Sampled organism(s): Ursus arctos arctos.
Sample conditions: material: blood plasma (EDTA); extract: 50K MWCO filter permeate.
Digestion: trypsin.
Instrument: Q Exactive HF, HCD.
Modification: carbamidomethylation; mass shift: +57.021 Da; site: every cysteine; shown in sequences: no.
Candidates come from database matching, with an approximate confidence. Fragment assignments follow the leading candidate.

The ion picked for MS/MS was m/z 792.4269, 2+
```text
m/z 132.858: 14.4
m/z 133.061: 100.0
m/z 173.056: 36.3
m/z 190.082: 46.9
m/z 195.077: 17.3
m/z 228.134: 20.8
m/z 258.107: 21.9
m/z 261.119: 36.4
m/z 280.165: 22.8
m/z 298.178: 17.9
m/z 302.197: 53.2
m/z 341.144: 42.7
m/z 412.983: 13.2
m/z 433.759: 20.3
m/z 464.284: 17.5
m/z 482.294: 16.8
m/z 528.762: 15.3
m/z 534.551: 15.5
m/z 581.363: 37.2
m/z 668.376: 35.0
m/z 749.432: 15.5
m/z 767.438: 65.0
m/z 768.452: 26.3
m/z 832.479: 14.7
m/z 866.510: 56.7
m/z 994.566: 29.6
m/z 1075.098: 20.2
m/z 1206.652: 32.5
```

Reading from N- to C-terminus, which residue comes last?
Asparagine, written N.

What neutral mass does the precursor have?
1582.839 Da. Working: subtract the proton mass 1.00728 from the m/z, then multiply by 2.

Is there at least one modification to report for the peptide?
No.

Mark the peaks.
- y1 +N, 133.061
- y2 +G, 190.082
- y3 +A, 261.119
- b6, 581.363
- b7 +W, 767.438
- b8 +V, 866.510
- b9 +Q, 994.566
- y2-NH3, 173.056
- b7-H2O, 749.432
- b11-H2O, 1206.652
- internal-VQ, 228.134
- internal-QE, 258.107
- internal-PSI-H2O, 280.165
- internal-PSI, 298.178
- internal-PSILA, 482.294
- internal-PSILAW, 668.376

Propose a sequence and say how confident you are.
{"VPSILAWVQETVAGN": "99%"}

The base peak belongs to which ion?
Assignment for m/z 133.061: y1, i.e. the last residue (N), charge 1+.

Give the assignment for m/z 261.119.
The peak at m/z 261.119 is y3: the last 3 residues (AGN), charge 1+.

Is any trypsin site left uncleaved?
No.

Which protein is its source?
Haptoglobin (A0A452S2W8, Ursus americanus), residues 332 to 346; it is shared, with other genes numbering 1.